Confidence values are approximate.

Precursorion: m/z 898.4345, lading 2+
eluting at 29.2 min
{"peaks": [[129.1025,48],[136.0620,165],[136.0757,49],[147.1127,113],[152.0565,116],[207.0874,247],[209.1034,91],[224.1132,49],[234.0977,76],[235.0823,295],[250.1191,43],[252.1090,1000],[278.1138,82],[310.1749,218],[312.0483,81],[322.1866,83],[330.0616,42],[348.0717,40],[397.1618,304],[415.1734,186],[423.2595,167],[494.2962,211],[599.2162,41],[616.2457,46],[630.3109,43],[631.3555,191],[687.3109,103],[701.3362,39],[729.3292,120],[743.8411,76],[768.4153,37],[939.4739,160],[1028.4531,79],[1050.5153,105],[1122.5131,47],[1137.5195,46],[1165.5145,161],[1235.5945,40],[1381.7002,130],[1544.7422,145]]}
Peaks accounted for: [(129.10, "y(1)-H2O"), (136.08, "Imm-Y"), (147.11, "y(1)"), (209.10, "HA internal"), (224.11, "a(2)"), (234.10, "b(2)-H2O"), (235.08, "b(2)-NH3"), (250.12, "NY-CO internal"), (252.11, "b(2)"), (278.11, "NY internal"), (310.17, "y(2)"), (322.19, "HAL internal"), (397.16, "b(3)-H2O"), (415.17, "b(3)"), (423.26, "y(3)"), (494.30, "y(4)"), (599.22, "b(5)-NH3"), (616.25, "b(5)"), (631.36, "y(5)"), (687.31, "b(12)^2+"), (701.34, "a(6)"), (729.33, "b(6)"), (743.84, "b(13)^2+"), (768.42, "y(6)"), (939.47, "y(8)"), (1028.45, "b(9)"), (1050.52, "y(9)-NH3"), (1137.52, "a(10)"), (1165.51, "b(10)"), (1381.70, "y(12)"), (1544.74, "y(13)")]
Candidates:
#1 HNYSNIQGNHHALYK, firm
Modified residues: none | Matched intensity: 85% | Precursor neutral mass: 1794.854 Da | Termini: one end was not made by the enzyme | Order not shown by the fragments: H1-N2, S4-N5, G8-N9

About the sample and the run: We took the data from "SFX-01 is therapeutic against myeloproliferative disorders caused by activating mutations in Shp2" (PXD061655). Species of origin: Mus musculus. Protein cleavage by trypsin. Acquired on Q Exactive.